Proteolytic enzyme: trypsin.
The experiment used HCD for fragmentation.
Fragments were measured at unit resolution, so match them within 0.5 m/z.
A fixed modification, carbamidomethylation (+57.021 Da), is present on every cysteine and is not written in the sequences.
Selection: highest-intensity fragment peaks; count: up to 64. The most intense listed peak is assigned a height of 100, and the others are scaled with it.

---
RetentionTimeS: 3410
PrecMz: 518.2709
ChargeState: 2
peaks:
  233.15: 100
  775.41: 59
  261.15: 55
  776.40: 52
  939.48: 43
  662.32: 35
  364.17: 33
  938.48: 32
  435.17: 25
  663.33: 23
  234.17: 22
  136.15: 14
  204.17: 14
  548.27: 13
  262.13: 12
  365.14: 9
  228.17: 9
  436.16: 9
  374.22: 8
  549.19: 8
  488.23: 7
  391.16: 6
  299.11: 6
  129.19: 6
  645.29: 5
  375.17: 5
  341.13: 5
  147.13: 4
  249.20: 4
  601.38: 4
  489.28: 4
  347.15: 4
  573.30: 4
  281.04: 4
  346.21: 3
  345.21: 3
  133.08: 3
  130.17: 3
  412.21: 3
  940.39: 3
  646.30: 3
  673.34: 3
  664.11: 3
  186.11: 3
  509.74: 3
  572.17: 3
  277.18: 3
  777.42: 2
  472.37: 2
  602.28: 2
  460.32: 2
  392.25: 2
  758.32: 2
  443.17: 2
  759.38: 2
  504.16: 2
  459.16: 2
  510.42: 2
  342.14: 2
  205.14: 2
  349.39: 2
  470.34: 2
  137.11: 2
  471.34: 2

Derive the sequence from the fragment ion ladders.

Precursor m/z 518.2709, charge 2+, neutral mass 1034.527 Da.

y-ion ladder, read starting at the C-terminus, from H2O plus a proton (19.018):
y1 147.13: +128.11 = K/Q
y2 204.17: +57.04 = G
y3 364.17: +160.00 = C(+57.02)
y4 435.17: +71.00 = A
y5 548.27: +113.10 = L/I
y6 662.32: +114.05 = N
y7 775.41: +113.09 = L/I
y8 938.48: +163.07 = Y
The gap from the last y ion to the whole peptide (MH+) is 97.05, which corresponds to P

b series, read from the N-terminus, beginning at a proton (1.007):
b2 261.15: +260.14 = a gap that could be E + M, or F + L/I, or L/I + M(+15.99), or P + Y
b3 374.22: +113.07 = L/I
b4 488.23: +114.01 = N
b5 601.38: +113.15 = L/I

The match is PYLNLACGK (calculated mass 1034.522 Da). The ladders do not distinguish L from I or K from Q.

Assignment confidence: 0.99
Ion assignments: 233.15 a2+, 775.41 y7+, 261.15 b2+, 662.32 y6+, 364.17 y3+, 938.48 y8+, 435.17 y4+, 136.15 imm(Y), 204.17 y2+, 548.27 y5+, 365.14 y3+ isotope, 436.16 y4+ isotope, 374.22 b3+, 488.23 b4+, 129.19 y1-H2O+, 645.29 y6-NH3+, 147.13 y1+, 601.38 b5+, 347.15 y3-NH3+, 573.30 a5+, 646.30 y6-NH3+ isotope, 186.11 y2-H2O+, 758.32 y7-NH3+